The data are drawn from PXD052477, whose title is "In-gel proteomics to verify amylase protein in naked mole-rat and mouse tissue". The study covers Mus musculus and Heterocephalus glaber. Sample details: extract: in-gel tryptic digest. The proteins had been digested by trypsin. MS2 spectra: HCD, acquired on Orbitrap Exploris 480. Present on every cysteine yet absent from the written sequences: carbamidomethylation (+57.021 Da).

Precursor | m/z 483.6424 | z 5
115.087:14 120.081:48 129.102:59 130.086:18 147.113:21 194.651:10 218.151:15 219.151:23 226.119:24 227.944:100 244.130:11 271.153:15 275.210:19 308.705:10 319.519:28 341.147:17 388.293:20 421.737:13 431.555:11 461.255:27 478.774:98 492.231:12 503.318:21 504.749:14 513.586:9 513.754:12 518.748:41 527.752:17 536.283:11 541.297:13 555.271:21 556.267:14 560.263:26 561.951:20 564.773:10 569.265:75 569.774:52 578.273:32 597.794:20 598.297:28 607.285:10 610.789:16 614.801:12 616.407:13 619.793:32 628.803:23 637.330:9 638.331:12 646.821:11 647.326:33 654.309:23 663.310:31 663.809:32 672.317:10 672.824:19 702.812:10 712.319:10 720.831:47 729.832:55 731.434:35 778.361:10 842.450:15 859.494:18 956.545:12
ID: EEDRARPEATTSDPQDLDLKK
Confidence in the match: 99%
Chemical formula: C99H164N30O40
Matched intensity: 57%
Cleavages seen: 13 of 20
Order taken from the database: E1-E8
Peak identities: 147.11 = y1 | 275.21 = y2 | 388.29 = y3 | 194.65 = y3++ | 503.32 = y4 | 616.41 = y5 | 308.71 = y5++ | 731.43 = y6 | 859.49 = y7 | 956.55 = y8 | 478.77 = y8++ | 319.52 = y8+++ | 536.28 = y9++ | 492.23 = b8++ | 527.75 = b9++ | 578.27 = b10++ | 628.80 = b11++ | 672.32 = b12++ | 729.83 = b13++ | 778.36 = b14++ | 129.10 = y1-H2O | 130.09 = y1-NH3 | 842.45 = y7-NH3 | 421.74 = y7-NH3++ | 518.75 = b9-H2O++ | 569.27 = b10-H2O++ | 619.79 = b11-H2O++ | 663.31 = b12-H2O++ | 663.81 = b12-NH3++ | 720.83 = b13-H2O++ | 226.12 = int. PQ | 341.15 = int. DPQ